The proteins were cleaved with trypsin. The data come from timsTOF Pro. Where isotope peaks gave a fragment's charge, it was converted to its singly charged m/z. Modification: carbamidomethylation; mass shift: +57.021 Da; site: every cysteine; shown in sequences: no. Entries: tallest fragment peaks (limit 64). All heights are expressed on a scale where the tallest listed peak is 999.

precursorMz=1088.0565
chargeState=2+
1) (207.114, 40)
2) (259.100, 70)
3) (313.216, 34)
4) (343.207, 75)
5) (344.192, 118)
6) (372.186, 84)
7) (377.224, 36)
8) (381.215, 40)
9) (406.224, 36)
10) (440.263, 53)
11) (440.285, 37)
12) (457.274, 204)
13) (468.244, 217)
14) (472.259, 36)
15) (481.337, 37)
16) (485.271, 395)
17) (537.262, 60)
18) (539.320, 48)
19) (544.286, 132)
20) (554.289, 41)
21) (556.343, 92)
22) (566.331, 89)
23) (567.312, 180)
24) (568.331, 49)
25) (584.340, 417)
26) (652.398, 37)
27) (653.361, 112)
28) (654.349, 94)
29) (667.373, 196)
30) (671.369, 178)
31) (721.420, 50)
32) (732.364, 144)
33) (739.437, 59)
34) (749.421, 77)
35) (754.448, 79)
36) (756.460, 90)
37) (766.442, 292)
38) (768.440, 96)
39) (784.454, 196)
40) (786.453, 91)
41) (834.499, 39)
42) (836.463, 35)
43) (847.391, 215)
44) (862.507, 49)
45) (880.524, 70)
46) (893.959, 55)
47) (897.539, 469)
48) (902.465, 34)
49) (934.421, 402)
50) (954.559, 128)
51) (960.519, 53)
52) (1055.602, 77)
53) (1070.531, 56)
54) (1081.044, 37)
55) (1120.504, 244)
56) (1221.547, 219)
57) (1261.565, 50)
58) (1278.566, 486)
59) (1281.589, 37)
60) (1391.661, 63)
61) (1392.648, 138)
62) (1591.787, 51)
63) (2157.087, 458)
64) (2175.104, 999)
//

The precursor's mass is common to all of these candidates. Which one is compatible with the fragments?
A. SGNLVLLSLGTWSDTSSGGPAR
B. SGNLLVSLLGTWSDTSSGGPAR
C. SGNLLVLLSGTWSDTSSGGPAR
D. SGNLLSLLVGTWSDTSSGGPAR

Option B. The b and y ion matches total 18 for A, 20 for B, 17 for C and 15 for D.

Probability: 99%
Interpreted peaks: 259.100 b3, 343.207 y3, 344.192 a4, 372.186 b4, 440.285 NLLV internal, 457.274 a5, 468.244 b5-NH3, 485.271 b5, 544.286 y6, 556.343 a6, 566.331 b6-H2O, 567.312 b6-NH3, 584.340 b6, 653.361 b7-H2O, 654.349 b7-NH3, 671.369 b7, 732.364 y8, 756.460 a8, 766.442 b8-H2O, 784.454 b8, 847.391 y9, 880.524 b9-NH3, 893.959 y18-NH3++, 897.539 b9, 902.465 y18++, 934.421 y10, 954.559 b10, 1055.602 b11, 1120.504 y11, 1221.547 y12, 1278.566 y13, 1391.661 y14, 1591.787 y16, 2175.104 p